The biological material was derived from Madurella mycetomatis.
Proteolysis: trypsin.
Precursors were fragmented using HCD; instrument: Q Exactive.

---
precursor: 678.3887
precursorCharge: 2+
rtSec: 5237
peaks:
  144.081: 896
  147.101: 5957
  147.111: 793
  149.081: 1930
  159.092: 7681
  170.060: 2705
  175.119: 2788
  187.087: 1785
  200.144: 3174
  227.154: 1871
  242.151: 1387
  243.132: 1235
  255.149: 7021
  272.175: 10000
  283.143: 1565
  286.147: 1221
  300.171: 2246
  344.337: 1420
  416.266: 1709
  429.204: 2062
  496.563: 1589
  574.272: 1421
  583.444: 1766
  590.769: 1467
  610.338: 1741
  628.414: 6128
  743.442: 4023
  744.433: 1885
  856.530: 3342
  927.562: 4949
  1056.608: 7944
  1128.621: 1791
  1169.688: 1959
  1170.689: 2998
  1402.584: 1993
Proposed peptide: WLEALDLVLQR
Match confidence: confident
Monoisotopic mass: 1354.7609 Da | Cleavages seen: 8 of 10 | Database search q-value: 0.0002 | Protein's organism: Madurella mycetomatis | Residues whose order the peaks leave open: L7-V8, L9-Q10
Ions assigned: 159.09: imm. W | 175.12: y1 | 242.15: int(LQ) | 243.13: int(LE) | 272.18: a2 | 300.17: b2 | 416.27: y3 | 628.41: y5 | 743.44: y6 | 856.53: y7 | 927.56: y8 | 1056.61: y9 | 1169.69: y10